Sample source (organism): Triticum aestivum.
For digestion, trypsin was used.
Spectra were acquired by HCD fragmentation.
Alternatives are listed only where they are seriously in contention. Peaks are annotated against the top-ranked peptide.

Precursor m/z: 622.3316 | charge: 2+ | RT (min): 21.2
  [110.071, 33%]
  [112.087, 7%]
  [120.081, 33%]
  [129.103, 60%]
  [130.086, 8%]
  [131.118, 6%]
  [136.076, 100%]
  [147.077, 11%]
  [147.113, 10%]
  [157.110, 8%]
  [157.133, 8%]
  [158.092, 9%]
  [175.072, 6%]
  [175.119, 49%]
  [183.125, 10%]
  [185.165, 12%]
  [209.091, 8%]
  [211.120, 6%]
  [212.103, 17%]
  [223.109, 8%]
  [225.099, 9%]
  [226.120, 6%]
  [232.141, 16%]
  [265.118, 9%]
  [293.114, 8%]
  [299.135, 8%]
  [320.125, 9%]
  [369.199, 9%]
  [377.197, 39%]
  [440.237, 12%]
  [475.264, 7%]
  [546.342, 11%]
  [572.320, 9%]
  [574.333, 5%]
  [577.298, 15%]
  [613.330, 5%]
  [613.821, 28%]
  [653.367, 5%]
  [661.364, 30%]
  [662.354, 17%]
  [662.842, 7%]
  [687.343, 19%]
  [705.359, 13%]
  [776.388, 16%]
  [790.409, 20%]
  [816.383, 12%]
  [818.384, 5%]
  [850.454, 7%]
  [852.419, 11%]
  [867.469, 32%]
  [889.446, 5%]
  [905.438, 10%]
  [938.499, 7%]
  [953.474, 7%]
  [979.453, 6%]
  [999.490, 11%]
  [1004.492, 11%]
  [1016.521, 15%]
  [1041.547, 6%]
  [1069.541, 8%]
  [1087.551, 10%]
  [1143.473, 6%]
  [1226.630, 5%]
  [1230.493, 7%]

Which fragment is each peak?
ion	m/z
Imm-R-NH3	112.087
y_1-H2O	157.110
y_1-NH3	158.092
y_1	175.119
b_2-NH3	211.120
y_3	377.197
precursor-H2O^2	613.330
precursor-NH3^2	613.821
b_6	653.367
b_8-NH3	850.454
b_8	867.469
b_9	938.499
y_9-NH3	999.490
y_9	1016.521
a_10	1041.547
b_10	1069.541
y_10	1087.551

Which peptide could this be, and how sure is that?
{"RAPTQVVDAMR": "99%"}

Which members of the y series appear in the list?
y1, y3, y9 and y10.

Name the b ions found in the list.
b6, b8, b9 and b10.

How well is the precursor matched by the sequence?
-1.3 ppm, based on a calculated m/z of 622.3324.